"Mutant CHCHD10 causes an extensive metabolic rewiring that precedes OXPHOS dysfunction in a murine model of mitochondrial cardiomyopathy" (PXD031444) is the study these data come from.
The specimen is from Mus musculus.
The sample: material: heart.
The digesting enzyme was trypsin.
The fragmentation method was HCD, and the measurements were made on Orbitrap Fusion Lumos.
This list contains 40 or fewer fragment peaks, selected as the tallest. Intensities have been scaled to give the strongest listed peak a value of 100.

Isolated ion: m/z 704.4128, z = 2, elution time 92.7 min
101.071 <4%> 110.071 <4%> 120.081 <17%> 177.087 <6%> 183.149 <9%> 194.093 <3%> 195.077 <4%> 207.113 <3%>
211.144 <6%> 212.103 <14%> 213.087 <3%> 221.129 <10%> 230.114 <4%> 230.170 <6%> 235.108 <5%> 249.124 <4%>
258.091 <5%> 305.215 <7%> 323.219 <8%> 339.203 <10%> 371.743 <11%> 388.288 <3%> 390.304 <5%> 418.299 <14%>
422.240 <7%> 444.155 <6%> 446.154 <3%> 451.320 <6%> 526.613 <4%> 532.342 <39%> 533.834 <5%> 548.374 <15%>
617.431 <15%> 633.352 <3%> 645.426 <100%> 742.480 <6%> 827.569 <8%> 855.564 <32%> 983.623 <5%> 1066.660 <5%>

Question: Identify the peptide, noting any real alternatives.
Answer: [TMTpro]-INLPIQTFSA
Est. probability: 99%

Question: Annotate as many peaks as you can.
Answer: 101.071 is imm(Q), 120.081 is imm(F), 177.087 is y2, 183.149 is int LP-CO, 207.113 is int FS-CO, 211.144 is int LP, 212.103 is int QT-H2O, 221.129 is int TF-CO, 230.114 is int QT, 235.108 is int FS, 249.124 is int TF, 305.215 is whole tag, 339.203 is int PIQ, 390.304 is a1, 418.299 is b1, 532.342 is b2, 617.431 is a3, 645.426 is b3, 742.480 is b4, 827.569 is a5, 855.564 is b5, 983.623 is b6, 1066.660 is b7-H2O

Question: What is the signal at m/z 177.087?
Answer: The ion observed at m/z 177.087 is y2. It represents the last 2 residues (SA), charge 1+.

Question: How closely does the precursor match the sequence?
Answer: The theoretical m/z is 704.4120, which gives an error of +1.2 ppm.

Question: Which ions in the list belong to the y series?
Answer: y2.

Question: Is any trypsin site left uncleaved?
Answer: No, none.